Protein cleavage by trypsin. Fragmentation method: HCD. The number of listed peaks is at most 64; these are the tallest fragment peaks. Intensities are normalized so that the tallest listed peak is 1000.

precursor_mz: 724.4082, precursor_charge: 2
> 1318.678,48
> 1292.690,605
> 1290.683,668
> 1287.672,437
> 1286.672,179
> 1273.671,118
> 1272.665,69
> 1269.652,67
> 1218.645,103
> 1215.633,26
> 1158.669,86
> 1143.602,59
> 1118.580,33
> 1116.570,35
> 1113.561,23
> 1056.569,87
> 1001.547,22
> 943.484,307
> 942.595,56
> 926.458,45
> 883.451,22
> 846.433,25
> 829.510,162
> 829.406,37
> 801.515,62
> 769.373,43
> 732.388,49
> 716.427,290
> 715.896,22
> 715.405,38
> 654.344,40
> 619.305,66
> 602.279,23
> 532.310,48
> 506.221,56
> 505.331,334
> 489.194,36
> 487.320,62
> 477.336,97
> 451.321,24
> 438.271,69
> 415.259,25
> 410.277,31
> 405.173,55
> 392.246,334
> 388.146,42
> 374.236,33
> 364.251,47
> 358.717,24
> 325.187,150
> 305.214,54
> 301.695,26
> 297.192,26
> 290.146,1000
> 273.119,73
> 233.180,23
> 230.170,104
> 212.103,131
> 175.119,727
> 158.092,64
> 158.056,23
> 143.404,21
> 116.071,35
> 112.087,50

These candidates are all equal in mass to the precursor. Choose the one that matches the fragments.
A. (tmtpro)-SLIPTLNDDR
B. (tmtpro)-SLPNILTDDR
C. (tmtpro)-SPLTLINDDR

B. Matching b and y ions: 9 for A, 15 for B and 8 for C.

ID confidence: 0.99
What each peak is:
290.146 → y(2)
175.119 → y(1)
392.246 → b(1)
505.331 → b(2)
943.484 → y(8)
716.427 → b(4)
829.510 → b(5)
325.187 → internal LPN
212.103 → internal PN
477.336 → a(2)
1056.569 → y(9)
1158.669 → b(8)
273.119 → y(2)-NH3
438.271 → internal LPNI
619.305 → y(5)
158.092 → y(1)-NH3
801.515 → a(5)
487.320 → b(2)-H2O
506.221 → y(4)
942.595 → b(6)
405.173 → y(3)
305.214 → intact tag
112.087 → imm. R-NH3
732.388 → y(6)
364.251 → a(1)
926.458 → y(8)-NH3
388.146 → y(3)-NH3
654.344 → internal PNILTD
715.405 → prec-H2O^2+
829.406 → y(7)-NH3
489.194 → y(4)-NH3
846.433 → y(7)
602.279 → y(5)-NH3
715.896 → prec-NH3^2+